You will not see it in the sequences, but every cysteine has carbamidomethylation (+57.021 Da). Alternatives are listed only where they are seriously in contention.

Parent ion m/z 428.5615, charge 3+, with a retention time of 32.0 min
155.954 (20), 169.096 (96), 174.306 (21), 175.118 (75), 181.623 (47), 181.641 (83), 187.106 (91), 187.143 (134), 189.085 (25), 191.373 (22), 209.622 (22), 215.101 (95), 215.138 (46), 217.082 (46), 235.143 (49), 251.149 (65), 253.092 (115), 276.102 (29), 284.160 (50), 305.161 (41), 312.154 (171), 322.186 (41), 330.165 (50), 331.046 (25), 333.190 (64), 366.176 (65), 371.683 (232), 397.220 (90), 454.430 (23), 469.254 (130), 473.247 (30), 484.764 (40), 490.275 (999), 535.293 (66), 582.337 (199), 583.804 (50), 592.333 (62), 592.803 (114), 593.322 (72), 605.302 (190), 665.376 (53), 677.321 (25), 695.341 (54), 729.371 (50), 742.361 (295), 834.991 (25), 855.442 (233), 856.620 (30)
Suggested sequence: VDTILHDPAFR, 99%
Modified residues: none
Formula: C58H90N16O17
Theoretical neutral mass: 1282.6670 Da
Matched intensity: 73%
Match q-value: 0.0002
From protein: Carboxypeptidase S (CPS1, P27614)
Location: 77-87
Neutral mass: 1282.663 Da
Peptide ends: one end was not made by the enzyme
Stretches of unproven order: P8-A9
Marked peaks: 175.118 y1, 322.186 y2, 490.275 y4, 605.302 y5, 742.361 y6, 371.683 y6^2+, 855.442 y7, 484.764 y8^2+, 535.293 y9^2+, 592.803 y10^2+, 215.101 b2, 305.161 y2-NH3, 473.247 y4-NH3, 583.804 y10-H2O^2+, 187.106 a2, 169.096 int(PA), 187.143 int(TI-CO), 189.085 int(DT-CO), 215.138 int(TI), 217.082 int(DT), 251.149 int(LH), 253.092 int(HD), 312.154 int(DTI-H2O), 330.165 int(DTI), 366.176 int(LHD)

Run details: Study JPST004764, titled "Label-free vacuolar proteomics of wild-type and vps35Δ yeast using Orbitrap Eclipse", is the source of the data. Species: Saccharomyces cerevisiae. Sample details: strain: BY4741; material: isolated vacuoles; genotype: vps35 deletion; time: stationary phase. enzyme=trypsin. The measurements used Orbitrap Eclipse as the mass spectrometer and HCD for fragmentation.